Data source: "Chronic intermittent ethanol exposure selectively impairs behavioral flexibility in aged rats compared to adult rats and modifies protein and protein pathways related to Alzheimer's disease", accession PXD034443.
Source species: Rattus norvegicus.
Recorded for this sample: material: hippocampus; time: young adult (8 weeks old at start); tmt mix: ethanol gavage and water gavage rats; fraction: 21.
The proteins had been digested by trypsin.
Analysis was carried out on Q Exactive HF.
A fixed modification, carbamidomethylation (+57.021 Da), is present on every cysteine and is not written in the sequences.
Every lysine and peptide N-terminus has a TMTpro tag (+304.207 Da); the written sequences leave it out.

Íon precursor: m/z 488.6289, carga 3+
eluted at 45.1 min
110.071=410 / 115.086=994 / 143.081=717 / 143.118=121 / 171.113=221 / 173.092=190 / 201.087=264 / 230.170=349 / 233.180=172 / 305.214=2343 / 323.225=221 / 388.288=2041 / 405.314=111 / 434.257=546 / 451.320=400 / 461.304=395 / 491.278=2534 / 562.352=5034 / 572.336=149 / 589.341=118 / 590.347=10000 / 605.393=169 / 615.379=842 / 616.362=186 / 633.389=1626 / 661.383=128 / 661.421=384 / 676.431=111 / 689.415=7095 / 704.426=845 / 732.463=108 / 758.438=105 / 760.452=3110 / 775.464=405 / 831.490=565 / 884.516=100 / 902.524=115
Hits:
* EGVVAAAE[Dehydrated]K - 90%
Calculated mass: 1462.8641 Da
Matched intensity: 89%
Bonds covered: 8 of 8
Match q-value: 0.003
Residues whose order the peaks leave open: none
Annotation: 115.086: internal AA-CO | 143.081: internal AA | 143.118: internal VA-CO | 171.113: internal VA | 305.214: intact tag | 434.257: b1 | 451.320: y1 | 491.278: b2 | 562.352: y2 | 572.336: b3-H2O | 590.347: b3 | 615.379: y3-H2O | 616.362: y3-NH3 | 633.389: y3 | 661.421: a4 | 689.415: b4 | 704.426: y4 | 758.438: y5-NH3 | 760.452: b5 | 775.464: y5 | 831.490: b6 | 884.516: b7-H2O | 902.524: b7